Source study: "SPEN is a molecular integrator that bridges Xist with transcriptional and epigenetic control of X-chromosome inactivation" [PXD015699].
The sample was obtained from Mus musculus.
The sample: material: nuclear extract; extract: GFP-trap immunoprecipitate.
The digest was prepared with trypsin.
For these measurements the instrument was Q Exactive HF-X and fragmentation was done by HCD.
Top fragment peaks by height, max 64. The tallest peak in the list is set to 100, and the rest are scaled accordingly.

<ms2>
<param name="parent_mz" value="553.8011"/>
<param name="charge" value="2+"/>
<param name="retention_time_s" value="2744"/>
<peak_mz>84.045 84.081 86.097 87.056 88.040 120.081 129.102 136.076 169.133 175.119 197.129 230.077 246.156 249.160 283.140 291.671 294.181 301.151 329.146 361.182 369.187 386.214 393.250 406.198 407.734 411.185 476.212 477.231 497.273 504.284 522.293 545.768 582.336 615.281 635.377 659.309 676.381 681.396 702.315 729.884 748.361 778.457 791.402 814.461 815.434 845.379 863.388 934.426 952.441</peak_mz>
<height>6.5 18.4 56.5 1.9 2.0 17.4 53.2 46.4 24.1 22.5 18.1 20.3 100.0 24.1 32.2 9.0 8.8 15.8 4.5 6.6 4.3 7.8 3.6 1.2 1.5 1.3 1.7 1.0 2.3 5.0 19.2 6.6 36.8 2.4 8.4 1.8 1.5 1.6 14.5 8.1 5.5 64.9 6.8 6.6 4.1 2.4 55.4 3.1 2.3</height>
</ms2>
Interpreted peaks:
175.119,y1
386.214,y3
582.336,y5
291.671,y5(2+)
778.457,y7
230.077,b3
329.146,b4
369.187,y3-17
301.151,a4
294.181,int(PVP)
393.250,int(VPVP)
87.056,imm(N)
88.040,imm(D)
ID: GDGVPVPVPNR
Probability: 99%
Modified residues: none; Chemical formula: C48H79N15O15; From protein: AT-rich interactive domain-containing protein 3B (Arid3b, Q9Z1N7); Position in protein: 398-408